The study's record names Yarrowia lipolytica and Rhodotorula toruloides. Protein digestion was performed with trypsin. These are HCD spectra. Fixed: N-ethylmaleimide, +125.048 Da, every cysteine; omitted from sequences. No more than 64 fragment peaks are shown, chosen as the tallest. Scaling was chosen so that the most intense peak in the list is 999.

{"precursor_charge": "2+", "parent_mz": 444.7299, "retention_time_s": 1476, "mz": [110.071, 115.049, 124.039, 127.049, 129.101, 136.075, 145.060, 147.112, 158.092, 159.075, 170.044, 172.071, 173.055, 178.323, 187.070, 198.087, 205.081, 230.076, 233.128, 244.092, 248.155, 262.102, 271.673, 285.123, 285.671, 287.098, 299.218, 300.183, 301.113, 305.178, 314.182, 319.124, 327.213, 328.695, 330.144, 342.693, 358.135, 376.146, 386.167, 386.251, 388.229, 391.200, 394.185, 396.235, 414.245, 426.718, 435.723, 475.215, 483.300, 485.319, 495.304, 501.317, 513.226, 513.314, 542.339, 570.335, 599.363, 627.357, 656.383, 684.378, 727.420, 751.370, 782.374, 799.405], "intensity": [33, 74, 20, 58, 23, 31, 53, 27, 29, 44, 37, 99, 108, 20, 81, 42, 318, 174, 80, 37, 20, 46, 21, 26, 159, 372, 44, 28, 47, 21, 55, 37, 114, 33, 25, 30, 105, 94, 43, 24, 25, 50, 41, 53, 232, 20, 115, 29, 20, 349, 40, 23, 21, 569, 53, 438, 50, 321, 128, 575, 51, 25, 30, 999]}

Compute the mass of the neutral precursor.
M = (m/z − 1.00728) × 2 = 887.445 Da.

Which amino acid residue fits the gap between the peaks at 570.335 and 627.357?
Observed 57.022, residue mass 57.021, matched to glycine (G).

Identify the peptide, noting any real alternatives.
{"RGISVGGGDA": "99%"}

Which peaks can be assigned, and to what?
115.049 -> int. GG, 145.060 -> int. GD-CO, 172.071 -> int. GGG, 173.055 -> int. GD, 187.070 -> y2-H2O, 205.081 -> y2, 230.076 -> int. GGD, 244.092 -> y3-H2O, 248.155 -> b5-H2O++, 262.102 -> y3, 285.671 -> b6++, 287.098 -> int. GGGD, 299.218 -> a3, 301.113 -> y4-H2O, 305.178 -> b7-H2O++, 314.182 -> b7++, 319.124 -> y4, 327.213 -> b3, 342.693 -> b8++, 358.135 -> y5-H2O, 376.146 -> y5, 386.251 -> a4, 391.200 -> b9-H2O++, 396.235 -> b4-H2O, 414.245 -> b4, 435.723 -> prec-H2O++, 475.215 -> y6, 485.319 -> a5, 495.304 -> b5-H2O, 513.314 -> b5, 542.339 -> a6, 570.335 -> b6, 599.363 -> a7, 627.357 -> b7, 656.383 -> a8, 684.378 -> b8, 782.374 -> b9-NH3, 799.405 -> b9

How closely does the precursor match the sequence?
Theoretical m/z = 444.7303, thus error = -1.0 ppm.

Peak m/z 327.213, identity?
m/z 327.213 represents b3, namely the first 3 residues (RGI), charge 1+.